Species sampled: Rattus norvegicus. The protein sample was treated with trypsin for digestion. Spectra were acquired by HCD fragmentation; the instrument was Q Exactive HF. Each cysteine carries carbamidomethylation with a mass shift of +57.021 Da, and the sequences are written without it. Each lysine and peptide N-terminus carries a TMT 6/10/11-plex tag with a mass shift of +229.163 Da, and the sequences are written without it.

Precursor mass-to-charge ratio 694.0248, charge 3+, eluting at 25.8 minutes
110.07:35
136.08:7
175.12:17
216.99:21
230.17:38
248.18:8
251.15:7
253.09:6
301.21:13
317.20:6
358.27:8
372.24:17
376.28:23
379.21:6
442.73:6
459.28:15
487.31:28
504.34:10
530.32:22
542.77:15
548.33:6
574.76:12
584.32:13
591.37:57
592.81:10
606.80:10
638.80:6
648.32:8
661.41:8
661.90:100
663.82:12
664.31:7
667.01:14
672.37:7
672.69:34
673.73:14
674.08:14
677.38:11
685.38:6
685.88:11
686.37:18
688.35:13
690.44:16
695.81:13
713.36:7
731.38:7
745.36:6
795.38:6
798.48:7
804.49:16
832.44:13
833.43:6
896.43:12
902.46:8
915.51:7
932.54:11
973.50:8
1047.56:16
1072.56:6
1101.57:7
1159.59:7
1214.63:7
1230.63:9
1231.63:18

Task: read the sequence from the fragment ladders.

The precursor at m/z 694.0248 with charge 3+ has a neutral mass of 2079.053 Da.

y series (read from the C-terminus; start 19.018, water plus a proton):
y1 376.28: +357.26 = K(+229.16)
y2 504.34: +128.06 = Q
y3 591.37: +87.03 = S
y4 690.44: +99.07 = V
y5 804.49: +114.05 = N
y6 932.54: +128.05 = Q
y7 1047.56: +115.02 = D
How far from the last y ion to MH+? 1032.50 = a gap (residues unknown)

b ladder, starting at 1.007 for a proton, read from the N-terminus:
b 648.32: +647.31 = a gap (residues unknown)
b 795.38: +147.06 = F
b 896.43: +101.05 = T

b 896.43 plus y 1047.56 differs from the neutral mass plus two protons by 137.08 = H

Combined: {647.31}FTHDQNVSQK. These steps give only the mass of each gap.

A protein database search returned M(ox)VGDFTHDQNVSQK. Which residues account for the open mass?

647.31: (tmt)-M(ox)VGD, 647.315 by calculation
Whole peptide: calculated 2079.046 Da, measured 2079.053.

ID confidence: 0.99
Fragment matches: {"imm H": 110.07, "whole tag": 230.17, "y1-H2O": 358.27, "y1": 376.28, "y2-NH3": 487.31, "y2": 504.34, "b8²⁺": 574.76, "b4-CH4SO": 584.32, "y3": 591.37, "y8²⁺": 592.81, "b9²⁺": 638.80, "b4": 648.32, "prec-CH4SO³⁺": 672.69, "prec-NH3³⁺": 688.35, "y4": 690.44, "b10²⁺": 695.81, "b11²⁺": 745.36, "b5": 795.38, "y5": 804.49, "b6-CH4SO": 832.44, "b6": 896.43, "y6-NH3": 915.51, "y6": 932.54, "y7": 1047.56}